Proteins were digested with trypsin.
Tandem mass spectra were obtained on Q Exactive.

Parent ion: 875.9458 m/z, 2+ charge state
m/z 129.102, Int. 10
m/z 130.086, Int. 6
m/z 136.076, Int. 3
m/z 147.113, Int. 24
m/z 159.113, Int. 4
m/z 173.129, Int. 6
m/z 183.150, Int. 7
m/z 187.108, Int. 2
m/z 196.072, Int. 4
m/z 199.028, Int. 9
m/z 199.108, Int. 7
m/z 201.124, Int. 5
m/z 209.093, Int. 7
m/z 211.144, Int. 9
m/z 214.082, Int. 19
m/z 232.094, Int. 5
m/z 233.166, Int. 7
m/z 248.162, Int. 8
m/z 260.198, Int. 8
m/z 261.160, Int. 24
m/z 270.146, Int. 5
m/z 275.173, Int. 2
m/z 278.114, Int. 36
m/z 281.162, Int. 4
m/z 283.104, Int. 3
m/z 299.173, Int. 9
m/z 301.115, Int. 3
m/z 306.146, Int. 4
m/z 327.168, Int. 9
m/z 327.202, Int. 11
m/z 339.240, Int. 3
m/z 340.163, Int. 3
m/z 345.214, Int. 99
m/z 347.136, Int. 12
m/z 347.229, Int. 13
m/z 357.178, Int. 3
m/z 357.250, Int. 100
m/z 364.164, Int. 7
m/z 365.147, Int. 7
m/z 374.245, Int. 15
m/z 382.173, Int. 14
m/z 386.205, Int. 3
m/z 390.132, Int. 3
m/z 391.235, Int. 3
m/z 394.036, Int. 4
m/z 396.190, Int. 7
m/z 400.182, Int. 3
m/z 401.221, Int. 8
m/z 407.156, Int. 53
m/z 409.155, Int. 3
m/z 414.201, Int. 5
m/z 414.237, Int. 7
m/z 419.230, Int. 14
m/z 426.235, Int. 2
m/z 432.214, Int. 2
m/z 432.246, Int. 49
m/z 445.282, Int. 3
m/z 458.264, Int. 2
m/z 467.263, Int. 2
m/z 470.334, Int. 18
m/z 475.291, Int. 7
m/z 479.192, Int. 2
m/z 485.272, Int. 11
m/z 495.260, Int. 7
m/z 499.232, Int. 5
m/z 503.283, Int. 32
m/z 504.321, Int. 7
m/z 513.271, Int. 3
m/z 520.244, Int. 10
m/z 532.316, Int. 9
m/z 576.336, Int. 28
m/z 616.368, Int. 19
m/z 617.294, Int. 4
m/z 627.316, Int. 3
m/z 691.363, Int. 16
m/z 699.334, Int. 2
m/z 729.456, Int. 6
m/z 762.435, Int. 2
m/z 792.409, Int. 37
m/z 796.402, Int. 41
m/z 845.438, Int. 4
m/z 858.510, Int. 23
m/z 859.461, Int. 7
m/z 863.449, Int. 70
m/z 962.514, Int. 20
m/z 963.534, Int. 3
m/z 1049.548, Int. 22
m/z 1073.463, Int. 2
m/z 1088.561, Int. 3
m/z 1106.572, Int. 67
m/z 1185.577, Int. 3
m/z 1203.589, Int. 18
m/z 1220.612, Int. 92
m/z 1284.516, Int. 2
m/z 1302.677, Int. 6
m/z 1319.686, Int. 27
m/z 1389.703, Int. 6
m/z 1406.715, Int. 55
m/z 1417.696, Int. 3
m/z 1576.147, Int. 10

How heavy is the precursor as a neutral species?
1749.877 Da, found by subtracting 1.00728 from the m/z and multiplying the difference by 2.

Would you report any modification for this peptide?
No reportable modification.

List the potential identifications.
GSSISVNGSVATDTQSLK
Match probability: 99%
Also possible: -

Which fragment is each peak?
- 129.10: y1-H2O
- 130.09: y1-NH3
- 147.11: y1
- 159.11: internal-SV-CO
- 173.13: internal-SI-CO
- 187.11: internal-SV
- 201.12: internal-SI
- 214.08: b3-H2O
- 232.09: b3
- 260.20: y2
- 327.17: b4-H2O
- 347.23: y3
- 414.20: b5-H2O
- 414.24: internal-ISVN
- 432.21: b5
- 458.26: y4-NH3
- 475.29: y4
- 513.27: b6-H2O
- 576.34: y5
- 627.32: b7-H2O
- 691.36: y6
- 792.41: y7
- 845.44: y8-H2O
- 863.45: y8
- 962.51: y9
- 1049.55: y10
- 1088.56: y11-H2O
- 1106.57: y11
- 1203.59: y12-NH3
- 1220.61: y12
- 1319.69: y13
- 1406.72: y14

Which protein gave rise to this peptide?
Outer membrane protein assembly factor BamA (yaeT, A0A0B7GPX9, Treponema phagedenis), residues 466 to 483.

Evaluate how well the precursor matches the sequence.
Taking 875.9445 as the calculated m/z, the error equals +1.5 ppm.